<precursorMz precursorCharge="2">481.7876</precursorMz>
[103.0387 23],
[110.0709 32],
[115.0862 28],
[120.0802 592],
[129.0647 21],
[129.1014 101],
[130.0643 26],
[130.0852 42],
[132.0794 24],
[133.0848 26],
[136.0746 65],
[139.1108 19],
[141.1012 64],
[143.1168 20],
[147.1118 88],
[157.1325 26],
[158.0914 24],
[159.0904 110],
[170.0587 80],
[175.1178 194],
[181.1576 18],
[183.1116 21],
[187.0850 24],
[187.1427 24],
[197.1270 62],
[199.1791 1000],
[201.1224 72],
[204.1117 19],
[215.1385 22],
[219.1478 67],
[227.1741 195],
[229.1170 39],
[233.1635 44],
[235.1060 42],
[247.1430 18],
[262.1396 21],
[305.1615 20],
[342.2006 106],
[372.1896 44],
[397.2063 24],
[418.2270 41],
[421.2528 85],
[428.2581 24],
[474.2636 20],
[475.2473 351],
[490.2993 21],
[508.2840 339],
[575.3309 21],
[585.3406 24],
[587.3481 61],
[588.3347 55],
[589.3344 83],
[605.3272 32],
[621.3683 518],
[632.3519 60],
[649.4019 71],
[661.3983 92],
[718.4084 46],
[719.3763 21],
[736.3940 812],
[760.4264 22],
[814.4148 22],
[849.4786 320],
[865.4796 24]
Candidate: LLDLSVFR
Confidence: 99%
Elemental formula: C45H75N11O12
Monoisotopic mass: 961.5597 Da
Mass error: +1.0 ppm
Intensity explained: 66%
Backbone bonds with an ion: 6 of 7
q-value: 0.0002
Taxon: Homo sapiens
Residues whose order the peaks leave open: V6-F7
Marked peaks: imm F (120.0802), y1-17 (158.0914), y1 (175.1178), LS-18 internal (183.1116), a2 (199.1791), LS internal (201.1224), VF-28 internal (219.1478), b2 (227.1741), LD internal (229.1170), VF internal (247.1430), y2-17 (305.1615), b3 (342.2006), y3 (421.2528), y4 (508.2840), y5 (621.3683), y6 (736.3940), y7 (849.4786)

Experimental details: The specimen is from Homo sapiens. Protease used: trypsin. Spectra from Q Exactive. Where isotope peaks gave a fragment's charge, it was converted to its singly charged m/z.